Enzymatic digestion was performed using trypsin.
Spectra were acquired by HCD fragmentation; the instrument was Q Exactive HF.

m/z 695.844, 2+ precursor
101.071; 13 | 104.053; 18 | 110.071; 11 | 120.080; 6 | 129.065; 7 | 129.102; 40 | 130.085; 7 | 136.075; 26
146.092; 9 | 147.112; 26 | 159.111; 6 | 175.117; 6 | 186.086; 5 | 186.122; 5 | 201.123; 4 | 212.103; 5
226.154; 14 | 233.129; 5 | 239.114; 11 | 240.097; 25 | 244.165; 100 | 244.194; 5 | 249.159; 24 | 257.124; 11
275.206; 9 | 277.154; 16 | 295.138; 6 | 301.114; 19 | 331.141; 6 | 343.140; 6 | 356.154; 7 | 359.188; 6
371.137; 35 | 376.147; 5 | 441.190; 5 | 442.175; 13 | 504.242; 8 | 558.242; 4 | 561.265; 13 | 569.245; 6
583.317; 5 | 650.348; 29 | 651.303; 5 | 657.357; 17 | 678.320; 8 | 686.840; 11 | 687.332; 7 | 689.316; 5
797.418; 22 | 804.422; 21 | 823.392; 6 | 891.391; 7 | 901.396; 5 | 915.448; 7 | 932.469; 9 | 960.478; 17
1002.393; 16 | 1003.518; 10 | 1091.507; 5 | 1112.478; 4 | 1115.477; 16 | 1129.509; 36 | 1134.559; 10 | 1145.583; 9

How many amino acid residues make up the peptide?
Its length is 12 residues.

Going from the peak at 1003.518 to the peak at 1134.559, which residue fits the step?
The spacing of 131.041 matches methionine (M), whose residue mass is 131.040.

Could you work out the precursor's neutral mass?
1389.673 Da, found by subtracting 1.00728 from the m/z and multiplying the difference by 2.

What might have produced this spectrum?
{"QQMAQFGQLDPK": 0.99}

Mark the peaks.
244.165 y2+
129.102 y1-H2O+
1129.509 b10-H2O+
371.137 b3-NH3+
147.112 y1+
240.097 b2-NH3+
804.422 y7+
104.053 imm(M)
657.357 y6+
226.154 y2-H2O+
101.071 a1+
442.175 b4-NH3+
257.124 b2+
239.114 b2-H2O+
686.840 precursor-H2O++
1003.518 y9+
1134.559 y10+
130.085 y1-NH3+
915.448 y8-NH3+
687.332 precursor-NH3++
359.188 y3+
120.080 imm(F)
331.141 int QMA
569.245 b5-H2O+
186.086 int GQ
901.396 b8-H2O+
441.190 b4-H2O+

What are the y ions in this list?
y1, y2, y3, y6, y7, y9 and y10.

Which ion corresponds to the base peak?
The peak at m/z 244.165 is assigned to y2+, which represents the last 2 residues (PK), charge 1+.

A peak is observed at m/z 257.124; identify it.
The ion at m/z 257.124 is b2+, corresponding to the first 2 residues (QQ), charge 1+.